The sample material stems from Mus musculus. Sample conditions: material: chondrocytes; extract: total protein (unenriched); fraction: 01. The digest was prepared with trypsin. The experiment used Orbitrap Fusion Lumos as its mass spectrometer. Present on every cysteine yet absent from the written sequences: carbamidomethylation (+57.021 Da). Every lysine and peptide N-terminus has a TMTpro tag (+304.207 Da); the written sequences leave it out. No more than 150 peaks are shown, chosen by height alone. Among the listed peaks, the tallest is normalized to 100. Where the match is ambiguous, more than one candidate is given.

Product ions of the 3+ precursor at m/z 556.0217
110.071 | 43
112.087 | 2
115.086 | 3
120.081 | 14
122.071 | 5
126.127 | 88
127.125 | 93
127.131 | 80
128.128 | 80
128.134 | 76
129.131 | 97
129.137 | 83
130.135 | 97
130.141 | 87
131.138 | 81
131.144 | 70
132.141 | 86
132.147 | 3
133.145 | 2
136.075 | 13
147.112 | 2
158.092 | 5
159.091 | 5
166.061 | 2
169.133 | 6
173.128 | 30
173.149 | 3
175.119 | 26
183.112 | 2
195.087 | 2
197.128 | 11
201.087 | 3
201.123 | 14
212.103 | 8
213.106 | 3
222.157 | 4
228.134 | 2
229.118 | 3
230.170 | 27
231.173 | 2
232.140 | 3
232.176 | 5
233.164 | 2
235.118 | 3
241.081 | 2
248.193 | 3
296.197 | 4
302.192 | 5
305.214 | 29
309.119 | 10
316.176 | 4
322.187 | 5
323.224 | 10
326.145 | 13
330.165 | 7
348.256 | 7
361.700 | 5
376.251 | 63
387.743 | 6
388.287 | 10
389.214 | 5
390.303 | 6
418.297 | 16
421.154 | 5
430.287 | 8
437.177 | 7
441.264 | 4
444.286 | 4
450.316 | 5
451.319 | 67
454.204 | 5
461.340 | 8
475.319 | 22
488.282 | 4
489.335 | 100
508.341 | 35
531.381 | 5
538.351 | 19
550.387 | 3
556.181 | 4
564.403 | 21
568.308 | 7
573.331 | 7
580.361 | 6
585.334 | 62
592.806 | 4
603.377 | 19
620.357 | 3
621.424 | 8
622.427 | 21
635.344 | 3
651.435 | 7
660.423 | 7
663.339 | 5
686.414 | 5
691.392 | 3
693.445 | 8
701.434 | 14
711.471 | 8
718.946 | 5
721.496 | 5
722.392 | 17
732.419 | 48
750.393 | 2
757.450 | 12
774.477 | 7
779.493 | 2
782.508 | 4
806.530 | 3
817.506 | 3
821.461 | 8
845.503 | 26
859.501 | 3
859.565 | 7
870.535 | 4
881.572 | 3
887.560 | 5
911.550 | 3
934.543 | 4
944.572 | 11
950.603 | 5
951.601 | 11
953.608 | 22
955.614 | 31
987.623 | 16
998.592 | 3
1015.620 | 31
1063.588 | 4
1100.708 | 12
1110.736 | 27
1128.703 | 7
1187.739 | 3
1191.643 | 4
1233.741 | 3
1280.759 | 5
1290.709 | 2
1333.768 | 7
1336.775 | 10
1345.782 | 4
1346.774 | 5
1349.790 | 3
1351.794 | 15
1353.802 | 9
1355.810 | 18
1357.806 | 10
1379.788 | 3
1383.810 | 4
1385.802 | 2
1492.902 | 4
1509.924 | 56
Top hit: RELAIQISK
Estimated probability: 90%
Formula: C62[13C]14H134N16[15N]4O20 | Monoisotopic mass: 1665.0434 Da | Precursor error: -0.1 ppm | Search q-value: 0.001 | Stretches of unproven order: E2-A4
Interpreted peaks: immonium R-NH3 = 112.087 | tag reporter = 126.127 | tag reporter = 127.125 | tag reporter = 127.131 | tag reporter = 128.128 | tag reporter = 128.134 | tag reporter = 129.131 | tag reporter = 129.137 | tag reporter = 130.135 | tag reporter = 130.141 | tag reporter = 131.138 | tag reporter = 131.144 | tag reporter = 132.141 | tag reporter = 132.147 | tag reporter = 133.145 | tag ion = 305.214 | b4(2+) = 387.743 | b5(2+) = 444.286 | y1 = 451.319 | y2 = 538.351 | b2-NH3 = 573.331 | y8(2+) = 603.377 | y3 = 651.435 | b3-NH3 = 686.414 | b4-NH3 = 757.450 | b4 = 774.477 | y4 = 779.493 | a5 = 859.565 | b5-NH3 = 870.535 | b5 = 887.560 | a6 = 987.623 | b6-NH3 = 998.592 | b6 = 1015.620 | a7 = 1100.708 | b7 = 1128.703 | y8-H2O = 1187.739